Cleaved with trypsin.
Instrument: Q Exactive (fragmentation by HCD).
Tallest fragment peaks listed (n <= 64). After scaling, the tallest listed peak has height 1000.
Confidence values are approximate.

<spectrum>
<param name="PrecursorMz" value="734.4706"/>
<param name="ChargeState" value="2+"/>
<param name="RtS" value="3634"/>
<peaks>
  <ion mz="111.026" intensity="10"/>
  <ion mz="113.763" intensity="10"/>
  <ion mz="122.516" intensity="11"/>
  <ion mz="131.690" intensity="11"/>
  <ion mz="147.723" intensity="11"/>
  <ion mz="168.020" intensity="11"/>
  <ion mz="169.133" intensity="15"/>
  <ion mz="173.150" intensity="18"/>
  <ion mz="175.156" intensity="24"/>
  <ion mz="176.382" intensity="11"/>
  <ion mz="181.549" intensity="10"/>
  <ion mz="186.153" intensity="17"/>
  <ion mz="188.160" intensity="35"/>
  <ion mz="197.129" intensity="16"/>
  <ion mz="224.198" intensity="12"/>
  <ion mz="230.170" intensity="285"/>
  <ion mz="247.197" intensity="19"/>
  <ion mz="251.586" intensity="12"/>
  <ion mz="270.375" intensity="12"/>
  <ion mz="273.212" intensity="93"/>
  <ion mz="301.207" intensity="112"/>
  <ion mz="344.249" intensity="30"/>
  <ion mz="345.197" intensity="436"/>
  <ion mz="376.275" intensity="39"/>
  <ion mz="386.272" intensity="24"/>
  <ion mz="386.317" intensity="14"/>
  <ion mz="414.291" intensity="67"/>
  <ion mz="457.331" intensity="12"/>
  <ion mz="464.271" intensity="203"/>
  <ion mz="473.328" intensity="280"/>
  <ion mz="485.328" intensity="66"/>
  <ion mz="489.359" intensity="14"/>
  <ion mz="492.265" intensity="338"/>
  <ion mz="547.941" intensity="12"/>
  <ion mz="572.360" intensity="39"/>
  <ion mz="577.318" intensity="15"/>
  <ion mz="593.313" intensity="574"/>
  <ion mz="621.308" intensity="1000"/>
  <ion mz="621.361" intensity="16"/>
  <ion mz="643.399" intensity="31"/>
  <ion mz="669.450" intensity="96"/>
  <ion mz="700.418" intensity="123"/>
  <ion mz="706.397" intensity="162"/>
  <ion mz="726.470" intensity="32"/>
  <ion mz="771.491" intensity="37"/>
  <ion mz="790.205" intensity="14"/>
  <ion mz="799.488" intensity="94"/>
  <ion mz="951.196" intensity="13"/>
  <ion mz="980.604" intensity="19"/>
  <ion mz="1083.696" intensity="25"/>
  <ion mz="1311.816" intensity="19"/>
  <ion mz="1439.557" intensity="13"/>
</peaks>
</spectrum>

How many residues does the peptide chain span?
Its length is 11 residues.

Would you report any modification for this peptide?
Yes: a TMT 6/10/11-plex tag on the N-terminus and a TMT 6/10/11-plex tag on K11.

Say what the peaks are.
230.17: whole tag
273.21: a1
301.21: b1
376.28: y1
414.29: b2
457.33: a3
473.33: y2
485.33: b3
572.36: b4
643.40: b5
669.45: y4
700.42: b6
771.49: a7
799.49: b7

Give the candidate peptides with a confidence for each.
[TMT6plex]-ALASAGVPVPK[TMT6plex]
P(correct): 99%

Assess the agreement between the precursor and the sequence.
The m/z calculates to 734.4686, so the error is +2.7 ppm.

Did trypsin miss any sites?
It has none.

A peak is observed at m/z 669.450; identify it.
m/z 669.450 is identified as y4, representing the last 4 residues (PVPK), charge 1+.